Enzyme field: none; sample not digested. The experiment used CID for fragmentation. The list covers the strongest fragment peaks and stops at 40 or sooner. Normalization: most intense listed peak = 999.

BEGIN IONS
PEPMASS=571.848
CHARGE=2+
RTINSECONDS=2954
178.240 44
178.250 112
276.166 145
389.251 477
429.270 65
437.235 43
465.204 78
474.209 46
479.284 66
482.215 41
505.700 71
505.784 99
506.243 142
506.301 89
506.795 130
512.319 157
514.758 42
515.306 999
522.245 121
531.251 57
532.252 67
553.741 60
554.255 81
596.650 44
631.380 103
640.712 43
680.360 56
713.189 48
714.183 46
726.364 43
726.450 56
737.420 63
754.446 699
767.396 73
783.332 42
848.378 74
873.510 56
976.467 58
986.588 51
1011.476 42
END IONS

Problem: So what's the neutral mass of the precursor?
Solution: In daltons, 1141.681, from (m/z − 1.00728) × 2.

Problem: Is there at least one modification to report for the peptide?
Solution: No modification to report.

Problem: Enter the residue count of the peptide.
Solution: Its length is 9 residues.

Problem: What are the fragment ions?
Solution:
- y3 +TRL, 389.251
- y5 +LE, 631.380
- y7 +LE, 873.510
- y8 +L, 986.588
- b4, 512.319
- b6 +LE, 754.446
- b8^2 +TR, 506.301
- b6-NH3, 737.420
- a6, 726.450

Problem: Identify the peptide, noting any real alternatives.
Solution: RLLELETRL
Probability correct: 0.99
Close rivals: none found
Probable co-eluting peptide: NPYSGDLTKF [z=2] - y6 680.360, y7 767.396, b8 848.378, b9 976.467